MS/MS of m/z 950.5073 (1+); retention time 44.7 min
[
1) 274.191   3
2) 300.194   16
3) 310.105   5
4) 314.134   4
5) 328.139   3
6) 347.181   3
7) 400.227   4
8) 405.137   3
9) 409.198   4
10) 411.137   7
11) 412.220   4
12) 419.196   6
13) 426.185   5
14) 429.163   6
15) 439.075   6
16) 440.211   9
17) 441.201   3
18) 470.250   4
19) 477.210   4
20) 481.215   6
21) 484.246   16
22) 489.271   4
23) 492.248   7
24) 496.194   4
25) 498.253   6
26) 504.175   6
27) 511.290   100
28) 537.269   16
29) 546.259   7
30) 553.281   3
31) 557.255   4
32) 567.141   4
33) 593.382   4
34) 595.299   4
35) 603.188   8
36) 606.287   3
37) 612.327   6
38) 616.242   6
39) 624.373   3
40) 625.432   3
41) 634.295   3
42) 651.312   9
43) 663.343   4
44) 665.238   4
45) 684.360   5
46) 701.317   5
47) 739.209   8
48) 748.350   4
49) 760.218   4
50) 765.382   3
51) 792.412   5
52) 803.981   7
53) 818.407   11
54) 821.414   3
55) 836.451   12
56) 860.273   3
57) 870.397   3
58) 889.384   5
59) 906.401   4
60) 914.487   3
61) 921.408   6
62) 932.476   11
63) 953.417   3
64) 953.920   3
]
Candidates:
1. NPDIPNPAL, 99%
Modifications: none
Chemical formula: C42H67N11O14
Error: +13.8 ppm
Intensity explained: 41%
Cleavages seen: 5 of 8
Protein: SWI/SNF-related matrix-associated actin-dependent regulator of chromatin subfamily A member 1 (SMARCA1, P28370)
Location: 806-814
Observed mass: 949.500 Da
Residues the ladder does not order: P2-D3, P7-L9
Fragment ions: {"y5": 511.290, "b5": 537.269, "y3": 300.194, "y8": 836.451, "p-H2O": 932.476, "b4": 440.211, "b6": 651.312, "a4": 412.220, "b6-NH3": 634.295, "y6": 624.373}

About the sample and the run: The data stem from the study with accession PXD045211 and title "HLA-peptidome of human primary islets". The specimen is from Homo sapiens. The sample: material: pancreatic islets; clinical group: non-diabetic donor; treatment: none (untreated); extract: HLA class I-bound peptides (W6/32 immunoprecipitation). Enzyme: none (no digestion step). The data come from timsTOF SCP.